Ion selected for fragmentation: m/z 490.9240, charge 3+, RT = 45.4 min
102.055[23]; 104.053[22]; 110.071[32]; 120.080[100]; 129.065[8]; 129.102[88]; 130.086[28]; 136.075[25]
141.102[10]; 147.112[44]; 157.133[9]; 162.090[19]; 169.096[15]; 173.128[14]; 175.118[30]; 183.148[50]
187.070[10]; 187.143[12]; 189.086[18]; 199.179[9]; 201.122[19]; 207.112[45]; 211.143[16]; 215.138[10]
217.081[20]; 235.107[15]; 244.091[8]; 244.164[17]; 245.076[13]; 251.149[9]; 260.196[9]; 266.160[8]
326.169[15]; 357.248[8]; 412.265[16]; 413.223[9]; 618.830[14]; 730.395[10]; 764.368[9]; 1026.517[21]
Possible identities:
  FSPIDEAALDHKK, 0.90
Chemical formula: C66H103N17O21; Theoretical neutral mass: 1469.7514 Da; Backbone bonds with an ion: 4 of 12; Protein: Tripartite motif containing 35-13 (A0A671XWG1); Location: 119-131; Organism: Sparus aurata; Residues the ladder does not order: F1-S2, P3-I4, D5-D10, H11-K12
Assignments: 147.112 [y1], 412.265 [y3], 1026.517 [y9], 618.830 [y11++], 235.107 [b2], 129.102 [y1-H2O], 130.086 [y1-NH3], 207.112 [a2], 326.169 [internal PID], 102.055 [immonium E], 110.071 [immonium H], 120.080 [immonium F]

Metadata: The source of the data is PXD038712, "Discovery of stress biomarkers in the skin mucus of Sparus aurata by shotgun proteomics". Taxon: Sparus aurata. The protease used was trypsin. Instrument = Q Exactive.